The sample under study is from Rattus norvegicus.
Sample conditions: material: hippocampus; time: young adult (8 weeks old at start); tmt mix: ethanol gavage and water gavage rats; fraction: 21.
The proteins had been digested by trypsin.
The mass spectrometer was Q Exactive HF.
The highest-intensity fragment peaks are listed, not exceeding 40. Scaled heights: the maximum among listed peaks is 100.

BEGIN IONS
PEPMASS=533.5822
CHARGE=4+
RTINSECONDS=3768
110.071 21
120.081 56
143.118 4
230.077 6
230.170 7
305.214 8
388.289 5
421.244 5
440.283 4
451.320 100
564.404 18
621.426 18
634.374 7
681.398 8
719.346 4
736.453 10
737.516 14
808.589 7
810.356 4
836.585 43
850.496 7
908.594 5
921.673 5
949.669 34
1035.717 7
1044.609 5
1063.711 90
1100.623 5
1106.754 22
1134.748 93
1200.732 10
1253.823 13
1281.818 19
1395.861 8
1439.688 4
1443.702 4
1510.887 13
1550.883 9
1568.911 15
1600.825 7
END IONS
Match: [+304.2071]-K[+304.2071]VINAFNDGLK[+304.2071] [firm]
Mods: a TMTpro tag on the N-terminus, a TMTpro tag on K1 and a TMTpro tag on K11
Theoretical neutral mass: 2130.2983 Da
Error: +0.7 ppm
Intensity explained: 83%
Bond coverage: 10 of 10
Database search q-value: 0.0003
Precursor neutral mass: 2130.300 Da
Identified fragments: F immonium at 120.081; internal ND at 230.077; intact tag at 305.214; y1 at 451.320; y2 at 564.404; y3 at 621.426; y4 at 736.453; b1 at 737.516; a2 at 808.589; b2 at 836.585; y5 at 850.496; a3 at 921.673; b3 at 949.669; a4 at 1035.717; b4 at 1063.711; a5 at 1106.754; b5 at 1134.748; a6 at 1253.823; b6 at 1281.818; b7 at 1395.861; b8 at 1510.887; b9-NH3 at 1550.883